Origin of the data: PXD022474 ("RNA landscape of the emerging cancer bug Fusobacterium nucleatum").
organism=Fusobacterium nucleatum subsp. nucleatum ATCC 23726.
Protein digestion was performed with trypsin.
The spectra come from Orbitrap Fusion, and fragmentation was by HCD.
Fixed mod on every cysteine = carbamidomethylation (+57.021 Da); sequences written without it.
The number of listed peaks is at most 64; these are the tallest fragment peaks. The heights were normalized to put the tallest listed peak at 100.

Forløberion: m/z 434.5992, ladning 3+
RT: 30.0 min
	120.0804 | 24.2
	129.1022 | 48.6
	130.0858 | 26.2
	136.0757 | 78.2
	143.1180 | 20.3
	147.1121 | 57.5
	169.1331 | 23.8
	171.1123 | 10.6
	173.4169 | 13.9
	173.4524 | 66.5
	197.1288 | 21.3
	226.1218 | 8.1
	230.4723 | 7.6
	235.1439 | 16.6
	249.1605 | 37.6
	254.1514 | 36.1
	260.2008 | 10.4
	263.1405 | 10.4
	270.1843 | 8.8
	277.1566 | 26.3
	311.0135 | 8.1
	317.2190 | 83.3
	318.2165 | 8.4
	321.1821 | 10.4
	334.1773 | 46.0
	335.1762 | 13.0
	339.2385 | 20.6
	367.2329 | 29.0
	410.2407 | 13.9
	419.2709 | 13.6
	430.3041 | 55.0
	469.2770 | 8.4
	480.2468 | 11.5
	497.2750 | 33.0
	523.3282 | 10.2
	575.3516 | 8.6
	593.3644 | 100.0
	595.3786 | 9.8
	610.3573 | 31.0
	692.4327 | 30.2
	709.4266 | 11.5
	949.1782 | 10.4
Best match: DKPVGLVYIGIK
Probability: 0.99
Modified residues: none
Elemental formula: C62H104N14O16
Theoretical neutral mass: 1300.7755 Da
Cleavages seen: 7 of 11
From protein: CinA-like protein (FN1929, Q8RHR9)
Stretches of unproven order: D1-G5
Fragment matches: 593.3644 [y5] | 317.2190 [y3] | 136.0757 [imm Y] | 147.1121 [y1] | 430.3041 [y4] | 129.1022 [y1-H2O] | 334.1773 [internal-YIG] | 249.1605 [internal-YI-CO] | 254.1514 [internal-PVG] | 497.2750 [b5] | 610.3573 [b6] | 692.4327 [y6] | 367.2329 [internal-PVGL] | 277.1566 [internal-YI] | 130.0858 [y1-NH3] | 169.1331 [internal-PV-CO] | 197.1288 [internal-PV] | 143.1180 [internal-GL-CO] | 235.1439 [internal-VY-CO] | 709.4266 [b7] | 480.2468 [b5-NH3] | 171.1123 [internal-GL] | 263.1405 [internal-VY] | 260.2008 [y2] | 270.1843 [internal-VGL] | 469.2770 [a5] | 226.1218 [b2-H2O]